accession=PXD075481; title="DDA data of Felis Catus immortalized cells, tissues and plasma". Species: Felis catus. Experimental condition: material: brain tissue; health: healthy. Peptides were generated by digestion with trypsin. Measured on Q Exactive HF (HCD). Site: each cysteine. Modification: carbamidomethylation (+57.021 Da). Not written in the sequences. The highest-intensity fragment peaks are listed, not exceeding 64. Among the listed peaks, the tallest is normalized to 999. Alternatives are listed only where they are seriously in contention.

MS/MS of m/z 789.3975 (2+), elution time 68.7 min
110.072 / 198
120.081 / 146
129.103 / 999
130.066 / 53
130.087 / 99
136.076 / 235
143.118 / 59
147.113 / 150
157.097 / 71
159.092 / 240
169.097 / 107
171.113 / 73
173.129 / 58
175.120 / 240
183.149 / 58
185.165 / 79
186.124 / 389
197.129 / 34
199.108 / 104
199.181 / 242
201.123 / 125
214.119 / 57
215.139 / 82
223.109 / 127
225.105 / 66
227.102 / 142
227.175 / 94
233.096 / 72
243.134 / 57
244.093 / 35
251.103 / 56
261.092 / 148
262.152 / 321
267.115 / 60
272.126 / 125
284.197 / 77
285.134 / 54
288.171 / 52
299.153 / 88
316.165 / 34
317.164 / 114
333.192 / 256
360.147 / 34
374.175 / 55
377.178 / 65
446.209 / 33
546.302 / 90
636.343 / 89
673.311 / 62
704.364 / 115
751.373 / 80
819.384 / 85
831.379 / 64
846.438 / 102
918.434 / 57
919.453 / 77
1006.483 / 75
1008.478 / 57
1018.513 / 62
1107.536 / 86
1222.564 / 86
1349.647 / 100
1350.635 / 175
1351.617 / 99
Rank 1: GKMELEETINVWK as its M+1 isotope, probability 85% / none of these, probability 15%
Explained intensity: 36%; Source protein: NADH dehydrogenase [ubiquinone] 1 alpha subcomplex subunit 6 (NDUFA6, A0ABI7ZHZ0); Taxon: Felis catus; Observed mass: 1576.780 Da (M+1 peak); Order taken from the database: G1-K2, E6-T8, N10-V11
Interpreted peaks:
110.072 / 198 unknown
120.081 / 146 unknown
129.103 / 999 y1-H2O+
130.066 / 53 unknown
130.087 / 99 y1-NH3+
136.076 / 235 unknown
143.118 / 59 unknown
147.113 / 150 y1+
157.097 / 71 unknown
159.092 / 240 Imm-W
169.097 / 107 b2-NH3+
171.113 / 73 unknown
173.129 / 58 unknown
175.120 / 240 unknown
183.149 / 58 unknown
185.165 / 79 unknown
186.124 / 389 b2+
197.129 / 34 unknown
199.108 / 104 unknown
199.181 / 242 unknown
201.123 / 125 unknown
214.119 / 57 unknown
215.139 / 82 unknown
223.109 / 127 unknown
225.105 / 66 unknown
227.102 / 142 unknown
227.175 / 94 unknown
233.096 / 72 unknown
243.134 / 57 unknown
244.093 / 35 unknown
251.103 / 56 unknown
261.092 / 148 unknown
262.152 / 321 unknown
267.115 / 60 unknown
272.126 / 125 unknown
284.197 / 77 unknown
285.134 / 54 unknown
288.171 / 52 unknown
299.153 / 88 b3-H2O+
316.165 / 34 y2-NH3+
317.164 / 114 b3+
333.192 / 256 y2+
360.147 / 34 unknown
374.175 / 55 internal-MEL
377.178 / 65 unknown
446.209 / 33 b4+
546.302 / 90 y4+
636.343 / 89 unknown
673.311 / 62 unknown
704.364 / 115 unknown
751.373 / 80 unknown
819.384 / 85 unknown
831.379 / 64 unknown
846.438 / 102 unknown
918.434 / 57 b8+
919.453 / 77 unknown
1006.483 / 75 unknown
1008.478 / 57 unknown
1018.513 / 62 y8+
1107.536 / 86 unknown
1222.564 / 86 unknown
1349.647 / 100 unknown
1350.635 / 175 unknown
1351.617 / 99 unknown